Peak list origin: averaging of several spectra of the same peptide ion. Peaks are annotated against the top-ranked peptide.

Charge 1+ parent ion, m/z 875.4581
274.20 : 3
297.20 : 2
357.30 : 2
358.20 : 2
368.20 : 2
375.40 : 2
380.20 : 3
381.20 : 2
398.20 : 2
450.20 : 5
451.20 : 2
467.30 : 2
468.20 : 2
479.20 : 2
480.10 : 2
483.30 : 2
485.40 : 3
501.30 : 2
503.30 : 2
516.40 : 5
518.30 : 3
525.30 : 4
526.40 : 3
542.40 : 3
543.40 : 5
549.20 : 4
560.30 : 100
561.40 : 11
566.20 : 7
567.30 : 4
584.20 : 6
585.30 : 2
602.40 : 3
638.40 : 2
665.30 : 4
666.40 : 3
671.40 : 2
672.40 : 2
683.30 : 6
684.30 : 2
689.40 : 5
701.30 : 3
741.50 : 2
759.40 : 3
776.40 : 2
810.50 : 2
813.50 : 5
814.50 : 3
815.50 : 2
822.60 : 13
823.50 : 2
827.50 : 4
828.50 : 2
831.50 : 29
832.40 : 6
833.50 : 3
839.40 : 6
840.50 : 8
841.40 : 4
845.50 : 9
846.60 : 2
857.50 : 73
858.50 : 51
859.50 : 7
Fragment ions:
mz,ion
560.30,y5
857.50,precursor-H2O
561.40,y5 M+1
Shortlist:
- VSEGQTVR, 99%
Modifications: none
Formula: C35H62N12O14
Theoretical neutral mass: 874.4508 Da
Species: Escherichia coli
Order not shown by the fragments: V1-E3, G4-R8

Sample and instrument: Origin (species): Escherichia coli. Precursors were fragmented using CID. Expect fragment mass errors of up to 0.5 m/z.